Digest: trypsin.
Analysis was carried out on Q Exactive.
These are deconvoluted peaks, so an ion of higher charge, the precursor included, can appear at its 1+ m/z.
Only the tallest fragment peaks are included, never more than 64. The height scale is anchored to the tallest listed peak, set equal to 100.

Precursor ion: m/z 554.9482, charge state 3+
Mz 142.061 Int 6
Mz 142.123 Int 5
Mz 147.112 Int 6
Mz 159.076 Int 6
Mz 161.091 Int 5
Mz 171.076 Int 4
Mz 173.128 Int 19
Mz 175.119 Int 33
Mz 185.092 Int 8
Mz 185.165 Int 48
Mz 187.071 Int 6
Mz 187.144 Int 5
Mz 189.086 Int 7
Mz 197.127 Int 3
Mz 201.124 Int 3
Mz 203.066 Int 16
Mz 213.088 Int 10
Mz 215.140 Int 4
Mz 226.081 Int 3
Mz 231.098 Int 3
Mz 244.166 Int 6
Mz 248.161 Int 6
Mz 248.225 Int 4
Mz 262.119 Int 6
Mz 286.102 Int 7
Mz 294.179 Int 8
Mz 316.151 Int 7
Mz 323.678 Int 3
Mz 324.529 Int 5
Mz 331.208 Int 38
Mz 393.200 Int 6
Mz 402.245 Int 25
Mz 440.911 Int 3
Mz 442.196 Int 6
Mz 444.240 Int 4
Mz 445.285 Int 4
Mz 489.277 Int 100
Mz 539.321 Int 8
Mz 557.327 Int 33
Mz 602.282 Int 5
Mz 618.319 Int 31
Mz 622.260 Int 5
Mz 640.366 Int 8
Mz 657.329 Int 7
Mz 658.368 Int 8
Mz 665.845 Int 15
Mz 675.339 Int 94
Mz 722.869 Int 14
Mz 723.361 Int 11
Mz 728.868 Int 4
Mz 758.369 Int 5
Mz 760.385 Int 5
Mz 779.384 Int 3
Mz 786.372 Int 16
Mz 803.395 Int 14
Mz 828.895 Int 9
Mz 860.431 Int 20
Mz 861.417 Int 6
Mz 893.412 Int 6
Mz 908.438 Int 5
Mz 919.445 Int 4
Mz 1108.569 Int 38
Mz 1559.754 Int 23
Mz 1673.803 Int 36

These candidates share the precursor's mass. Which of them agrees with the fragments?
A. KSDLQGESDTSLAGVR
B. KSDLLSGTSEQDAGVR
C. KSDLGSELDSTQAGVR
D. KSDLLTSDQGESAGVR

The answer is D. Matching b and y ions: 5 for A, 6 for B, 4 for C and 11 for D.

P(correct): 99%
Labelled peaks:
- y5, 489.28
- y7, 675.34
- y3, 331.21
- y1, 175.12
- b5, 557.33
- y6, 618.32
- y4, 402.25
- b8, 860.43
- int SD, 203.07
- y8-NH3, 786.37
- y8, 803.40
- b6-H2O, 640.37
- b5-H2O, 539.32
- b6, 658.37
- y7-H2O, 657.33
- int SDL, 316.15
- int TS, 189.09
- int GE, 187.07
- y8-H2O++, 393.20
- int SA, 159.08
- int TS-CO, 161.09
- int LT-CO, 187.14
- int LT, 215.14
- b4, 444.24
- int TS-H2O, 171.08
- int LT-H2O, 197.13